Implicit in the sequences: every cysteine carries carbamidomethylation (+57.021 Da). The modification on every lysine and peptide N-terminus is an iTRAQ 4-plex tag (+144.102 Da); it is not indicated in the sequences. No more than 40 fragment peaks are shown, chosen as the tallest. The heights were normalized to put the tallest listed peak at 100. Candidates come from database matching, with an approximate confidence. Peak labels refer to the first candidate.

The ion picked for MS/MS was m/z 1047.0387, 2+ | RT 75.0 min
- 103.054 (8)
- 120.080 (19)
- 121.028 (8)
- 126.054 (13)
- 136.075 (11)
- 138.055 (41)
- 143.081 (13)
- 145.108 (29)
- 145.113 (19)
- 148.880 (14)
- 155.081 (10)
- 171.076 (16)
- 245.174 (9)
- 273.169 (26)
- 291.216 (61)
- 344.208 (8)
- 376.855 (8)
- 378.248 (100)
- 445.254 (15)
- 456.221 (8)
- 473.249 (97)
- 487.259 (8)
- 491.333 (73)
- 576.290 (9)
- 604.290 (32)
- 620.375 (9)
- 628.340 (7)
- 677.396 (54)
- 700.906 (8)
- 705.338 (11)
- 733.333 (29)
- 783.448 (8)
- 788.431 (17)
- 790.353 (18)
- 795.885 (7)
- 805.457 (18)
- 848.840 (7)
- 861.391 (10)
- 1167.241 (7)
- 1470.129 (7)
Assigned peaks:
m/z 291.22: y1
m/z 378.25: y2
m/z 491.33: y3
m/z 620.38: y4
m/z 677.40: y5
m/z 805.46: y6
m/z 273.17: b1
m/z 344.21: b2
m/z 473.25: b3
m/z 604.29: b4
m/z 733.33: b5
m/z 790.35: b6
m/z 861.39: b7
m/z 788.43: y6-NH3
m/z 456.22: b3-NH3
m/z 245.17: a1
m/z 445.25: a3
m/z 705.34: a5
Candidate: QAEMEGAVQSIQGELSK
Certainty: very strong, 99%
PTMs: only the fixed ones
Elemental formula: C82[13C]6H149N23[15N]2O31S
Error: -4.1 ppm
Protein match: Caveolae-associated protein 1 (CAVIN1, Q6NZI2)
Position in protein: 79-95
Organism: Homo sapiens
Neutral mass: 2092.063 Da
Order taken from the database: V8-I11

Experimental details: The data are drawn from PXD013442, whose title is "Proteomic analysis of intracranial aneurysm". The sample under study is from Homo sapiens. Protease: trypsin. Fragmentation: HCD; instrument: LTQ Orbitrap.